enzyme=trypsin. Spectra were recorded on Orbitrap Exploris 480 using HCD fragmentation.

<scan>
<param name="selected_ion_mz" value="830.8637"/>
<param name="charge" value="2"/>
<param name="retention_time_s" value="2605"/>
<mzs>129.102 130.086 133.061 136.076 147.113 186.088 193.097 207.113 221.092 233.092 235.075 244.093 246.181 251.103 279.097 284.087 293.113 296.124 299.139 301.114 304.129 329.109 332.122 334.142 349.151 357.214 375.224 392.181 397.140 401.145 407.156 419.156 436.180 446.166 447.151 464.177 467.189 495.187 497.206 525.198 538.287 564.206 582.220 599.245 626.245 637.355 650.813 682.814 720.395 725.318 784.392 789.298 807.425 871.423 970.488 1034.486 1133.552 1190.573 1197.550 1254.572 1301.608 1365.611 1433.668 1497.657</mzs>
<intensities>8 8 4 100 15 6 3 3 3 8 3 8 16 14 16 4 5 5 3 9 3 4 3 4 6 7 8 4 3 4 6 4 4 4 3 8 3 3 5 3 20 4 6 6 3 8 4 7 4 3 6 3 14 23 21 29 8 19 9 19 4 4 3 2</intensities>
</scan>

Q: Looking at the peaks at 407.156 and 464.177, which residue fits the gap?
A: Subtraction gives 57.021, which matches the residue mass of glycine (G) (57.021).

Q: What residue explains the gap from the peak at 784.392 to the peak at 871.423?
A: The spacing of 87.031 matches serine (S), whose residue mass is 87.032.

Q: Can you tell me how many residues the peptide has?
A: Its length is 13 residues.

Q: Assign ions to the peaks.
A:
ion	m/z
y1 +K	147.113
y2 +V	246.181
y3 +E	375.224
y4 +Y	538.287
y5 +V	637.355
y6 +M(+15.99)	784.392
y7 +S	871.423
y8 +Y	1034.486
y9 +Y	1197.550
y10 +G	1254.572
y12 +DQ	1497.657
b2 +YD	279.097
b3 +Q	407.156
b4 +G	464.177
y1-H2O	129.102
y1-NH3	130.086
y3-H2O	357.214
y6-CH4SO	720.395
y7-CH4SO	807.425
y8-CH4SO	970.488
y9-CH4SO	1133.552
y10-CH4SO	1190.573
y11-NH3	1365.611
y11-H2O 2+	682.814
b4-H2O	446.166
b4-NH3	447.151
a2	251.103
a4	436.180
internal QG	186.088
internal GY-CO	193.097
internal GY	221.092
internal SM(+15.99)	235.075
internal DQ	244.093
internal YE	293.113
internal DQG	301.114
internal SM(+15.99)V	334.142
internal QGY	349.151
internal VYE	392.181
internal YSM(+15.99)V	497.206
immonium Y	136.076

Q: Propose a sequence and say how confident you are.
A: YDQGYYSM(+15.99)VYEVK
Confidence in the match: 0.99

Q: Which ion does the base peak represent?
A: m/z 136.076 = immonium Y; the immonium ion of tyrosine.

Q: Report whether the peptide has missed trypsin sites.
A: No.